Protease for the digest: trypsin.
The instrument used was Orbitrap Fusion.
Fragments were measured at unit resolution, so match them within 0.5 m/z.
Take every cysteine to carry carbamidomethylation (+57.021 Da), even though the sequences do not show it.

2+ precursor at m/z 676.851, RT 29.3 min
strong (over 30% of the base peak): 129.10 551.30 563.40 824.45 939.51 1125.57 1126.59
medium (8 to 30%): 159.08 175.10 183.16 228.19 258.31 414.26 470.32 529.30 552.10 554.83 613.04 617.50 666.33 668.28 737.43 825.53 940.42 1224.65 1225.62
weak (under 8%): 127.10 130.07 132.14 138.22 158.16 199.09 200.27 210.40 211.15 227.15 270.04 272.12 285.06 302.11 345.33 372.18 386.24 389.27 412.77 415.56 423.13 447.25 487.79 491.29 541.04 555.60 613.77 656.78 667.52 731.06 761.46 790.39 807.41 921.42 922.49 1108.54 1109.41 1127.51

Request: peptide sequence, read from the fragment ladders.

From precursor m/z 676.851 and charge 2+, the neutral mass comes to 1351.687 Da.

Starting from water plus a proton (19.018), the y series reads from the C-terminus:
y1 175.10: +156.08 = R
y3 423.13: +248.03 = a gap (could be F + T, or M(+15.99) + T, in either order)
y4 551.30: +128.17 = K/Q
y5 666.33: +115.03 = D
y6 737.43: +71.10 = A
y7 824.45: +87.02 = S
y8 939.51: +115.06 = D
y9 1125.57: +186.06 = W
y10 1224.65: +99.08 = V
Delta mass, final y ion to intact peptide (MH+): 128.04 = K/Q

The b ions, taken from the N-terminus, build up from a proton (1.007):
b2 228.19: +227.18 = a gap (could be A + R, or K/Q + V, or L/I + N, in either order)
b3 414.26: +186.07 = W
b4 529.30: +115.04 = D

Partial sequence: (K/Q)VWDSAD(K/Q)(248.03 Da)R.

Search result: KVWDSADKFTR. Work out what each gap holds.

The gap of 248.03 is FT, calculated 248.116.
Total: 1351.688 Da calculated, 1351.687 Da from the precursor.

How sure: 0.99
Interpreted peaks:
y9+: 1125.57
y9++: 563.40
y7+: 824.45
y8+: 939.51
y4+: 551.30
y9+ 13C: 1126.59
y8+ 13C: 940.42
y10+: 1224.65
b2+: 228.19
imm(W): 159.08
b4+: 529.30
y10+ 13C: 1225.62
y1+: 175.10
y7+ 13C: 825.53
y10++: 613.04
y6+: 737.43
y8++: 470.32
y5+: 666.33
b3+: 414.26
y7-NH3+: 807.41
y7++: 412.77
y9-NH3+: 1108.54
a3+: 386.24
a2+: 200.27
y5+ 13C: 667.52
y8-H2O+: 921.42
y1-NH3+: 158.16
y3+: 423.13
y9-NH3+ 13C: 1109.41